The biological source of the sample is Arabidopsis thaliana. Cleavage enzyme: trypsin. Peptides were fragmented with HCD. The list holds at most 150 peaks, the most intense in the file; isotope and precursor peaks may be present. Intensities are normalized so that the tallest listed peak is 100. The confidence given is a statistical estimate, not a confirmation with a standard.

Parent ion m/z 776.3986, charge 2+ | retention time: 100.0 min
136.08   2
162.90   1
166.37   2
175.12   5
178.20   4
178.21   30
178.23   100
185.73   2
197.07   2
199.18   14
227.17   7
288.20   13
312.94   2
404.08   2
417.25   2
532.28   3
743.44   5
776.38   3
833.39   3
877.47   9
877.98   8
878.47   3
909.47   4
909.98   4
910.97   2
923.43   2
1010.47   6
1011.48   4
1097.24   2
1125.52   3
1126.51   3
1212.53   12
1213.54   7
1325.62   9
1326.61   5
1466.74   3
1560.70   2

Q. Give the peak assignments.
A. 175.12 y(1) +R, 288.20 y(2) +L, 417.25 y(3) +E, 532.28 y(4) +D, 923.43 y(7) +YLD, 1010.47 y(8) +S, 1125.52 y(9) +D, 1212.53 y(10) +S, 1325.62 y(11) +I, 227.17 b(2) +LI, 199.18 a(2), 136.08 imm(Y), 1011.48 y(8) isotope, 1213.54 y(10) isotope

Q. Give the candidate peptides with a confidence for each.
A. LIISDSYLDDELR (0.99)

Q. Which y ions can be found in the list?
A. y1, y2, y3, y4, y7, y8, y9, y10 and y11.

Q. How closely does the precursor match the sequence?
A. With a calculated m/z of 776.3987, the error comes to -0.1 ppm.

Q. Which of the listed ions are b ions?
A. b2.